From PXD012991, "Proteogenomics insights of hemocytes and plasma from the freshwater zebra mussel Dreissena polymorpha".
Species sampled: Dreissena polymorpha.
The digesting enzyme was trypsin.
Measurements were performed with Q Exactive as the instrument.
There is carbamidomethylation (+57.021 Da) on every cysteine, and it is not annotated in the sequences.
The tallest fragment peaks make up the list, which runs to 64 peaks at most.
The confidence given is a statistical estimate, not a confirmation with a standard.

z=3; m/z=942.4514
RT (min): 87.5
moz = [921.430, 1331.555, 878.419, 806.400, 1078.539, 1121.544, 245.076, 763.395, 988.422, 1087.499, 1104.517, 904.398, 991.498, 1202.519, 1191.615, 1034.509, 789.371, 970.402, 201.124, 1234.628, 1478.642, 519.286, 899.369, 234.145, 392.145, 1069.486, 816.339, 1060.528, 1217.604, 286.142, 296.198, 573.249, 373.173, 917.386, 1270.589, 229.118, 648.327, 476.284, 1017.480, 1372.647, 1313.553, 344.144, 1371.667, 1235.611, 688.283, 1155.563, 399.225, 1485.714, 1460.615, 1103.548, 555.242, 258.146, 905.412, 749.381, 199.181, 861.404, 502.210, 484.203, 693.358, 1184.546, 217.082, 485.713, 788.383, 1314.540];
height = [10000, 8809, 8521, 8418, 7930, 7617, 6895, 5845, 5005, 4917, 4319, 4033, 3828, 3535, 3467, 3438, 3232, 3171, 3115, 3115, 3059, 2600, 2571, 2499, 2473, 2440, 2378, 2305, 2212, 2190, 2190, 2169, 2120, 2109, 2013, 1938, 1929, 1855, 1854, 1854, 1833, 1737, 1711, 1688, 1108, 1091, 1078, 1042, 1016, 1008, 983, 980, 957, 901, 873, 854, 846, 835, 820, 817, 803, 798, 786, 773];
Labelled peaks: 921.430 [y8+]; 1331.555 [b13+]; 806.400 [y7+]; 1121.544 [y10+]; 245.076 [int. DE]; 988.422 [b10+]; 1087.499 [b11+]; 1104.517 [y10-NH3+]; 904.398 [y8-NH3+]; 1202.519 [b12+]; 1034.509 [y9+]; 789.371 [y7-NH3+]; 970.402 [b10-H2O+]; 201.124 [int. LS]; 1234.628 [y11+]; 1478.642 [b14+]; 519.286 [y4+]; 899.369 [b9-H2O+]; 234.145 [y2+]; 392.145 [int. DEF]; 1069.486 [b11-H2O+]; 816.339 [b8+]; 1060.528 [y19-H2O++]; 1217.604 [y11-NH3+]; 286.142 [int. GLD]; 573.249 [b6+]; 373.173 [b4+]; 917.386 [b9+]; 229.118 [int. LD]; 648.327 [y5+]; 1017.480 [y9-NH3+]; 1313.553 [b13-H2O+]; 344.144 [int. VDE]; 688.283 [b7+]; 1460.615 [b14-H2O+]; 1103.548 [y10-H2O+]; 555.242 [b6-H2O+]; 258.146 [b3+]; 749.381 [y6+]; 861.404 [y15-NH3++]; 502.210 [b5+]; 484.203 [b5-H2O+]; 217.082 [int. DE-CO]; 788.383 [y7-H2O+]; 1314.540 [b13-NH3+]
Interpretation: SGLDEADQTAVDEFLLSLDGTENK(carb)SK - strong
PTMs: carbamylation on K24
Theoretical neutral mass: 2824.3250 Da
Matched intensity: 73%
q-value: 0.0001
Protein match: Enolase (DPMN_159151, A0A9D4IQG2)
Protein positions: 80-105
Taxon: Dreissena polymorpha
Observed mass: 2824.332 Da
Order not fixed by the main ion series: S1-L3, N23-K24, S25-K26